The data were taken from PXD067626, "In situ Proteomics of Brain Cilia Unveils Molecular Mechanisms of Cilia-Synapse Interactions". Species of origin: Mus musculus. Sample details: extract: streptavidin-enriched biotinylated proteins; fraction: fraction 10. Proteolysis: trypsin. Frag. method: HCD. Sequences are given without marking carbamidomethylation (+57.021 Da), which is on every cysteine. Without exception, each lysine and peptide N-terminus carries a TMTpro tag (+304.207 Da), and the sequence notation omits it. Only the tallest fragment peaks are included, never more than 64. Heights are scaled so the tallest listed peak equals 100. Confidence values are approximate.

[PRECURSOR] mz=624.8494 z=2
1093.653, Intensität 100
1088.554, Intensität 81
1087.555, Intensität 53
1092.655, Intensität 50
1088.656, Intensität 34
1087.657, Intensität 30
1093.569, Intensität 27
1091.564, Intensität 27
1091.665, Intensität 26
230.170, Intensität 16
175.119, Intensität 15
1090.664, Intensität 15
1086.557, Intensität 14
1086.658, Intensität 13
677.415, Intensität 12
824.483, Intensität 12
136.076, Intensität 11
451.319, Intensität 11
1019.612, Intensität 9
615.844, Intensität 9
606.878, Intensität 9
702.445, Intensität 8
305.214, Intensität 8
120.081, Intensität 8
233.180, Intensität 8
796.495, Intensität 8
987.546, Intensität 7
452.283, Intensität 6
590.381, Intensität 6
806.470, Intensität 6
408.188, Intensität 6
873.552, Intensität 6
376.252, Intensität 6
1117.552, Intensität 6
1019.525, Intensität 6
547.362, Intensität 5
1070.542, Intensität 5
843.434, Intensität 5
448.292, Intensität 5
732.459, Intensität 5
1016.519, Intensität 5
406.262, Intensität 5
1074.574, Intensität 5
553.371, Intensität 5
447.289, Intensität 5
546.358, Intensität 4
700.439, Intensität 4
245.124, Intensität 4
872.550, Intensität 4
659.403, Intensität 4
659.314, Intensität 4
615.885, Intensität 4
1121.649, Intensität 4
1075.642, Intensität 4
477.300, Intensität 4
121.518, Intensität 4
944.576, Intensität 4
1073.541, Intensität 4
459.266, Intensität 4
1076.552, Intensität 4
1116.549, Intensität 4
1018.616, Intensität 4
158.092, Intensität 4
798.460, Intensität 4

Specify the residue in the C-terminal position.
Arginine, i.e. R.

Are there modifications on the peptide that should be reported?
The answer is no.

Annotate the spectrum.
120.081 Imm-F | 136.076 Imm-Y | 158.092 y(1)-NH3 | 175.119 y(1) | 245.124 y(2)-NH3 | 305.214 whole tag | 406.262 b(1) | 408.188 y(3)-NH3 | 477.300 b(2) | 590.381 b(3) | 615.844 parent-H2O²⁺ | 659.314 y(5) | 659.403 b(4)-H2O | 677.415 b(4) | 806.470 b(5)-H2O | 824.483 b(5) | 843.434 y(7) | 987.546 b(6) | 1074.574 b(7)

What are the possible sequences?
TAISFYSR [high]